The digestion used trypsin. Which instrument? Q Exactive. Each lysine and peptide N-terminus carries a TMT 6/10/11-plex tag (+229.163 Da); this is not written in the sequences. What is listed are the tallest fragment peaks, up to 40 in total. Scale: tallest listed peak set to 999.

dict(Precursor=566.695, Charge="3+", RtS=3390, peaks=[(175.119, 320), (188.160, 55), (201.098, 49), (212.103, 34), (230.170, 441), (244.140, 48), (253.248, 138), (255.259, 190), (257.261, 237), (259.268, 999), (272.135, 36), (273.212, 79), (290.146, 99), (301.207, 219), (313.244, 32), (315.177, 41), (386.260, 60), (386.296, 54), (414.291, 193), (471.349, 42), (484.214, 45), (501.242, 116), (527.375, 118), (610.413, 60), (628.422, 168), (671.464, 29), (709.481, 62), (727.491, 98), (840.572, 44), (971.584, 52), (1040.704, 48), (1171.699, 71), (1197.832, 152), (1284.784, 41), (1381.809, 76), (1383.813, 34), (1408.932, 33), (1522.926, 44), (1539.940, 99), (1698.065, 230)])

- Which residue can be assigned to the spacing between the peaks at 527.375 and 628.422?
  Gap of 101.047 observed, consistent with residue mass 101.048 for threonine (T).

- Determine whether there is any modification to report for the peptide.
  No.

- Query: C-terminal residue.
  Arginine, written R.

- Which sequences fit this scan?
  AILTVLKPNDR - 99%

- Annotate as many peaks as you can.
  y1	175.119
y2	290.146
y4	501.242
y6	971.584
y8	1171.699
y9	1284.784
b1	301.207
b2	414.291
b3	527.375
b4	628.422
b5	727.491
b6	840.572
b7	1197.832
b9	1408.932
y2-H2O	272.135
y4-NH3	484.214
b4-H2O	610.413
b5-H2O	709.481
a1	273.212
a2	386.296
precursor	1698.065
internal PN	212.103
internal LK	471.349
internal TVLK	671.464
cleaved tag	230.170

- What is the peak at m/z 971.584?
  m/z 971.584 corresponds to y6, i.e. the last 6 residues (LKPNDR), charge 1+.